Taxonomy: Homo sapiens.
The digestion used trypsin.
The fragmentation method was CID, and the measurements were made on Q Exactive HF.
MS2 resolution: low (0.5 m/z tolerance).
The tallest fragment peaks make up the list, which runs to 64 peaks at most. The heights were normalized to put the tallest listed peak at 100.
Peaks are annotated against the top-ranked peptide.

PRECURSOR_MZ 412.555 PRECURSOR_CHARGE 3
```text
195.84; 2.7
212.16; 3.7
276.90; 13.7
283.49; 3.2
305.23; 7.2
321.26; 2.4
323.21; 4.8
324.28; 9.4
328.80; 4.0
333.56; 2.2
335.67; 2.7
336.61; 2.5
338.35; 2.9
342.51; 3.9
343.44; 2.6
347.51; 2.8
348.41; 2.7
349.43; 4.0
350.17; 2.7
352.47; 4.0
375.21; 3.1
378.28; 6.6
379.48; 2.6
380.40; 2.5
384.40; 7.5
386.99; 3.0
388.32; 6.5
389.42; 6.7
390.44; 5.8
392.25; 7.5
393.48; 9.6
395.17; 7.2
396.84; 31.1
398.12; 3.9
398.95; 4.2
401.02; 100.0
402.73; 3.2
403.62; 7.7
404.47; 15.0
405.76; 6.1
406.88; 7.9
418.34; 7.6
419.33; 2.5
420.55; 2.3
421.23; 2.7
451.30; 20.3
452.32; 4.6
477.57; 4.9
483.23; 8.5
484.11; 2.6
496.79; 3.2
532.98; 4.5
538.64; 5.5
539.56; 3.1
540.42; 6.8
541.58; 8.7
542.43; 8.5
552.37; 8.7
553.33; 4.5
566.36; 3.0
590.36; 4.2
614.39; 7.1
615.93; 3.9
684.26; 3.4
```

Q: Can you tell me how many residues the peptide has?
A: Residues: 7.

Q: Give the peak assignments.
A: 451.30 y_1, 552.37 y_2, 684.26 b_5, 393.48 b_6++, 276.90 y_2++ or b_4++

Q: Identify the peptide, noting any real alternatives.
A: QHWTMTK(+304.21)
Conf.: highly likely, 85%
Runners-up: another sequence or form (less likely, 15%)

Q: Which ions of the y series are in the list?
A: y1 and y2.

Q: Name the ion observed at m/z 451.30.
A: mz=451.30; ion=y_1; description=the last residue (K), charge 1+

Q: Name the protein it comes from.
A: Transcription intermediary factor 1-beta (TRIM28, Q13263), residues 331 to 337.

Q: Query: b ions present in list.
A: b5 and b6.